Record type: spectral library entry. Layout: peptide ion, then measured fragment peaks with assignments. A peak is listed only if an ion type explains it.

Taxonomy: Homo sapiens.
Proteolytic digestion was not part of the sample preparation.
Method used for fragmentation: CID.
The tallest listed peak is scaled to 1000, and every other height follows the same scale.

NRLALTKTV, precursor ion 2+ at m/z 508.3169
219.130:210 <y2>
271.150:98 <b2>
390.247:165 <b7-H2O++>
440.771:432 <b8-H2O++>
448.275:83 <y4>
449.777:1000 <b8++>
455.267:89 <b4>
499.303:589 <prec-H2O++>
568.356:398 <b5>
669.406:493 <b6>
797.498:867 <b7>
Confidence: 99%

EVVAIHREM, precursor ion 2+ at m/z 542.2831
201.120:42 <a2>
229.117:55 <b2>
310.175:65 <b3-H2O>
328.186:27 <b3>
378.694:60 <y6++>
381.213:75 <b4-H2O>
399.224:76 <b4>
428.229:261 <y7++>
435.202:129 <y3>
458.753:71 <b8-H2O++>
467.758:112 <b8++>
477.760:49 <y8++>
494.299:28 <b5-H2O>
512.309:33 <b5>
533.279:1000 <prec-H2O++>
572.261:370 <y4>
649.364:55 <b6>
685.344:152 <y5>
756.382:200 <y6>
855.449:68 <y7>
Confidence: 99%

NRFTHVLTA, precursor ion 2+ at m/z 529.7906
304.186:83 <y3>
328.666:191 <b5++>
378.201:798 <b6++>
434.743:1000 <b7++>
463.766:61 <y8-H2O++>
476.261:636 <b8-H2O++>
485.266:636 <b8++>
519.264:51 <b4>
520.785:568 <prec-H2O++>
656.325:223 <b5>
755.390:296 <b6>
868.482:140 <b7>
927.518:62 <y8-NH3>
Confidence: 99%

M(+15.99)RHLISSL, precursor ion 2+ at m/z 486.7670
219.133:187 <y2>
288.154:152 <y3-H2O>
304.142:83 <b2>
306.167:275 <y3>
334.188:244 <b5++>
368.700:222 <b6-H2O++>
377.705:574 <b6++>
412.214:695 <b7-H2O++>
419.252:80 <y4>
421.221:539 <b7++>
441.203:188 <b3>
454.769:596 <prec-CH4SO++>
554.286:361 <b4>
667.370:1000 <b5>
754.394:197 <b6>
Confidence: 99%

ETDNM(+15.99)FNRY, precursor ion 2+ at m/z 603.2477
338.180:538 <y2>
442.154:170 <b4-H2O>
452.226:779 <y3>
503.705:761 <b8-H2O++>
589.193:1000 <b5-H2O>
590.179:159 <b5-NH3>
594.239:468 <prec-H2O++>
594.733:312 <prec-NH3++>
599.288:347 <y4>
736.256:261 <b6-H2O>
746.325:243 <y5>
1006.404:379 <b8-H2O>
Confidence: 99%

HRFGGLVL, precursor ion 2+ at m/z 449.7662
231.169:39 <y2>
294.168:55 <b2>
334.685:170 <b6++>
375.210:15 <b7-H2O++>
384.219:1000 <b7++>
440.762:71 <prec-H2O++>
555.281:16 <b5>
605.368:26 <y6>
668.363:215 <b6>
761.473:15 <y7>
767.430:79 <b7>
Confidence: 99%